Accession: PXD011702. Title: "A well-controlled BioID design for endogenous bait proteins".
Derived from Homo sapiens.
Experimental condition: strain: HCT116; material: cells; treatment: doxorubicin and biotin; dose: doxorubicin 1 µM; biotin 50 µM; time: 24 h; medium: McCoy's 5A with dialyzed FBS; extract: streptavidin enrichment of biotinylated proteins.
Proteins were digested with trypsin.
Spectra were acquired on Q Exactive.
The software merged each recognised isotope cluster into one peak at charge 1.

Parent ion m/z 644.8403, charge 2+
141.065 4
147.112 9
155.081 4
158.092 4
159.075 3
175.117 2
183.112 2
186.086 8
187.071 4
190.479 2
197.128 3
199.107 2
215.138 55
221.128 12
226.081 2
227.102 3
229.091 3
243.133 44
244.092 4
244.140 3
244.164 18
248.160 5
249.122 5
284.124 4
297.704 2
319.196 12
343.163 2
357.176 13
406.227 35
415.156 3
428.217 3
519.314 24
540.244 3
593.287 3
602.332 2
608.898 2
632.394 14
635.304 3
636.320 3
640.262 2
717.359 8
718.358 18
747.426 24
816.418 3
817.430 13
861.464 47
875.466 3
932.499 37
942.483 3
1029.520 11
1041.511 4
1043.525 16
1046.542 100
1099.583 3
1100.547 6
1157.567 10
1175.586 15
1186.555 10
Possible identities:
* LENANDLLSATK - firm
Molecular formula: C54H93N15O21 | Theoretical neutral mass: 1287.6670 Da | Precursor mass error: -0.8 ppm | Share of listed intensity explained: 75% | Measured neutral mass: 1287.666 Da
Peak assignments:
internal SA-H2O	141.065
y1	147.112
internal NA-CO	158.092
internal SA	159.075
internal NA	186.086
a2	215.138
internal EN-H2O	226.081
b2	243.133
internal EN	244.092
y2	248.160
y3	319.196
b3	357.176
y4	406.227
internal NAND	415.156
b4	428.217
y5	519.314
y6	632.394
precursor-NH3²⁺	636.320
y7	747.426
y8	861.464
y9	932.499
y10-NH3	1029.520
b10	1041.511
y10	1046.542
y11-H2O	1157.567
y11	1175.586